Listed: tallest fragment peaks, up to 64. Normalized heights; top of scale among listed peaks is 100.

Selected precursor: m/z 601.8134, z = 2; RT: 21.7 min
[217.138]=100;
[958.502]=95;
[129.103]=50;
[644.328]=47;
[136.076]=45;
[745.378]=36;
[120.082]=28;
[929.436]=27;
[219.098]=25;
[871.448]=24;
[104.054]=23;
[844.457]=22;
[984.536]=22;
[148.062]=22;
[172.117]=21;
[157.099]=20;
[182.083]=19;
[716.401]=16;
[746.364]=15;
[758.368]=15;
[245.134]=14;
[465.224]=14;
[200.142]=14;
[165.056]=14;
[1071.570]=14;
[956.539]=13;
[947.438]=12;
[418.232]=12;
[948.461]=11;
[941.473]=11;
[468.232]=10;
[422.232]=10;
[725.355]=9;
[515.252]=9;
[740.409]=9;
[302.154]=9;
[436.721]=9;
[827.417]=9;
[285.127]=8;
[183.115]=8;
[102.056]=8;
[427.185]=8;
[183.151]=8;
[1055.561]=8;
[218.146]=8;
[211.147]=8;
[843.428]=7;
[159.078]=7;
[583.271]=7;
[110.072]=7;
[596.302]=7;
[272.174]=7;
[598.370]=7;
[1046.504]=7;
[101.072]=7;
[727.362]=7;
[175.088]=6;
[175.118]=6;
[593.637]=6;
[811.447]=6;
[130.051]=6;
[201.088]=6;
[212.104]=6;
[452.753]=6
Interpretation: MINQDRILAE
Estimated probability: 90%
Chemical formula: C50H87N15O17S; Calculated mass: 1201.6125 Da; Bonds covered: 7 of 9; Measured neutral mass: 1201.612 Da; Termini: one end was not made by the enzyme
Peak assignments:
  101.072 imm Q
  102.056 imm E
  104.054 imm M
  130.051 y1-H2O
  148.062 y1
  201.088 y2-H2O
  217.138 a2
  219.098 y2
  245.134 b2
  716.401 y6
  758.368 b6
  844.457 y7
  871.448 b7
  941.473 y8-NH3
  956.539 a8
  958.502 y8
  984.536 b8
  1055.561 b9

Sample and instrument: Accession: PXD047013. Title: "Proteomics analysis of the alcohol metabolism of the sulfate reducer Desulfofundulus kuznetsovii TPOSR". Source organism: Desulfofundulus sp. TPOSR. Sample details: strain: TPOSR (DSM 110707); genome: GCF_011393055.1; material: cells; treatment: methanol (20 mM) as electron donor; time: mid-exponential phase. The proteins had been digested by trypsin. Spectra from Orbitrap Exploris 480, fragmentation method HCD.